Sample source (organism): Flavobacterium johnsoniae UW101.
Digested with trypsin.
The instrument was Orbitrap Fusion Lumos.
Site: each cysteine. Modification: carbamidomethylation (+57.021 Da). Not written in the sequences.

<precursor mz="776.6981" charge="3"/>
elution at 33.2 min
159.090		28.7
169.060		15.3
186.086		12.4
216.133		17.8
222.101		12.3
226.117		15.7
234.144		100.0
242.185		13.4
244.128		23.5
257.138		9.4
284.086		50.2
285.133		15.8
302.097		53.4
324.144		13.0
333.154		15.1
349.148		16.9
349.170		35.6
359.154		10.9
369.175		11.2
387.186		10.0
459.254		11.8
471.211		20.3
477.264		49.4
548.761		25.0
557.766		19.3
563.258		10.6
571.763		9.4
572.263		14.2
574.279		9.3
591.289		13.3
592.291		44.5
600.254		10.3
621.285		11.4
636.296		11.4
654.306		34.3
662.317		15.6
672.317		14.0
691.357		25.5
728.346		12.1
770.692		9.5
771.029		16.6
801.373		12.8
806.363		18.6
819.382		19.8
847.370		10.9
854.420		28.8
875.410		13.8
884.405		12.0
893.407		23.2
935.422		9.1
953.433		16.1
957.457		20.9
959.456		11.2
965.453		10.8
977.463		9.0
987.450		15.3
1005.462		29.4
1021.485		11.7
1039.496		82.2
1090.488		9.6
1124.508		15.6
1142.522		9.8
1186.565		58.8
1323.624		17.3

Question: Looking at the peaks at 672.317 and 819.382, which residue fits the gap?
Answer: It works out to 147.065, which fits phenylalanine (F) (residue mass 147.068).

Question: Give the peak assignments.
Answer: 159.090 imm. W; 169.060 b2-18; 186.086 internal-GQ; 216.133 y2-18; 234.144 y2; 242.185 internal-LK; 244.128 internal-DK; 257.138 internal-HF-28; 284.086 b3-18; 285.133 internal-HF; 302.097 b3; 324.144 internal-WH; 333.154 internal-FGQ; 349.148 internal-GQY; 349.170 y3; 359.154 internal-DKD; 459.254 y4-18; 471.211 internal-FWH; 477.264 y4; 571.763 b9^2; 574.279 y5-18; 591.289 internal-KEFW; 592.291 y5; 600.254 internal-EFWH; 636.296 b10-18^2; 654.306 b6-18; 662.317 y11^2; 672.317 b6; 691.357 y6; 770.692 parent-18^3; 771.029 parent-17^3; 801.373 b7-18; 819.382 b7; 854.420 y7; 884.405 y14-18^2; 893.407 y14^2; 957.457 y15^2; 965.453 y8-17; 977.463 a8; 987.450 b8-18; 1005.462 b8; 1021.485 y9-18; 1039.496 y9; 1124.508 b9-18; 1142.522 b9; 1186.565 y10; 1323.624 y11

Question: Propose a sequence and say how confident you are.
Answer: EGDLKEFWHFGQYVDKDSK
Conf.: high, 99%
Lower-ranked matches: none in contention